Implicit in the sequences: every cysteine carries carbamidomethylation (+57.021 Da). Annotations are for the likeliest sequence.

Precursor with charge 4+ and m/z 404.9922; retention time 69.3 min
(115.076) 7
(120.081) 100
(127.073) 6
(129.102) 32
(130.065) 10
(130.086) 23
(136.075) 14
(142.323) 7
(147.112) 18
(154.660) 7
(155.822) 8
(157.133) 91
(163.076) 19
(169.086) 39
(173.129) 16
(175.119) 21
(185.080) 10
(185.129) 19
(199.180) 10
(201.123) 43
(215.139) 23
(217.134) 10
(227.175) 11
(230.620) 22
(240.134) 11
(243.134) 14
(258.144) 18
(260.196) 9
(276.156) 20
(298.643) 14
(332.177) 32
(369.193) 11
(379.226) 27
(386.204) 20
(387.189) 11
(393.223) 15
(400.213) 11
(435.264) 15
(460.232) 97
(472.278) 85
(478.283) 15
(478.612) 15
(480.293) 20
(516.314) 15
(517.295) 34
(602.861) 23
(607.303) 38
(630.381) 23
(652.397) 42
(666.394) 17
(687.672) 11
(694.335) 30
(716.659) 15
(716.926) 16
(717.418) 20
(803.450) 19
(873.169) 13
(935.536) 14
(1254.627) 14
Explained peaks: 157.133 a2; 652.397 y11^2; 517.295 y4; 129.102 y1-H2O; 630.381 y5; 130.086 y1-NH3; 602.861 y10^2; 386.204 y3-H2O; 276.156 y2; 185.129 b2; 147.112 y1; 258.144 y2-H2O; 716.926 y12^2; 435.264 y11^3; 478.283 y12^3; 935.536 y8; 387.189 y3-NH3
Candidate sequences:
* ALEVIRPAHILQEK (confidence 0.99)
Precursor error: -0.8 ppm
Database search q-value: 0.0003
Observed mass: 1615.940 Da
Residues whose order the peaks leave open: A1-L2, I5-R6, P7-H9, L11-Q12

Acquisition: Source species: Mus musculus. Retinal proteomes of inherited retinal degeneration mouse models were compared with age- and sex-matched wild-type mice to find shared disease pathways and possible drug targets in retinitis pigmentosa. This set holds the rd10 cohort reared in darkness to postnatal day 28, then moved to cyclic light and sampled at postnatal day 38, with 6 rd10 and 6 wild-type retinas analysed by data-dependent acquisition. The sample: material: retina; genotype: Pde6b rd10 homozygous; health: retinitis pigmentosa model; time: postnatal day 38; setting: dark rearing to postnatal day 28, then cyclic light rearing for 9 days; sex: female. Digested with trypsin. MS instrument: Q Exactive | fragmentation: HCD.